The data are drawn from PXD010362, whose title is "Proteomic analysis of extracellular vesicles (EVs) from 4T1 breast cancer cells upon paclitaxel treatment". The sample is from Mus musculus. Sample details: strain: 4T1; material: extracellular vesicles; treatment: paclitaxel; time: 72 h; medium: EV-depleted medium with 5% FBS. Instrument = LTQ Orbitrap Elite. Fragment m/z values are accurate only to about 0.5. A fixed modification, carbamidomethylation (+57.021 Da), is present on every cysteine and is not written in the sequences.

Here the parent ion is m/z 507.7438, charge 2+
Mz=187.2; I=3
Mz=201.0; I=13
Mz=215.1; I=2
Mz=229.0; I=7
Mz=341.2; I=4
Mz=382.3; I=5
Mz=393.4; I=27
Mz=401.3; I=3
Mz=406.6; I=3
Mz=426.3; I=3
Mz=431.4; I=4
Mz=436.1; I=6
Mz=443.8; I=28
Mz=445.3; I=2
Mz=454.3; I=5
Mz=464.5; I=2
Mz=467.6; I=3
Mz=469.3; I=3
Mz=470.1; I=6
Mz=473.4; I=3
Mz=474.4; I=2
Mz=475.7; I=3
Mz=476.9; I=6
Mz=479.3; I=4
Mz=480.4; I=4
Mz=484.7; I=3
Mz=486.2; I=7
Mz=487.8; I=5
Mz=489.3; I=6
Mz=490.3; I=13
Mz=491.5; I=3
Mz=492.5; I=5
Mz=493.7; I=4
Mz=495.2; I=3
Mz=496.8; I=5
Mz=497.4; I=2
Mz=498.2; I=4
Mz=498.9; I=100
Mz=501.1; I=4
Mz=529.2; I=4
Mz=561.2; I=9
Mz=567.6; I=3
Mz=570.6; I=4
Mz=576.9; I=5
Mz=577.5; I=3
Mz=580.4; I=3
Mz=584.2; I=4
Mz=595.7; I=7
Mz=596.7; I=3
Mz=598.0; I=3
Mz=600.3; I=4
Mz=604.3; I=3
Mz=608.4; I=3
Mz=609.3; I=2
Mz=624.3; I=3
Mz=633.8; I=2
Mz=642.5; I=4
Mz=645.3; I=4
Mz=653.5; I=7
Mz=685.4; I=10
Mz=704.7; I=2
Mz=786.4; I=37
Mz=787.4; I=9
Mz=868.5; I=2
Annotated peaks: y5 (685.4); b2 +(ac)-SA (201.0); b4 +ED (445.3); precursor-18^2 (498.9)
Assignment: (ac)-SAEDFIYK 50% or none of these 50%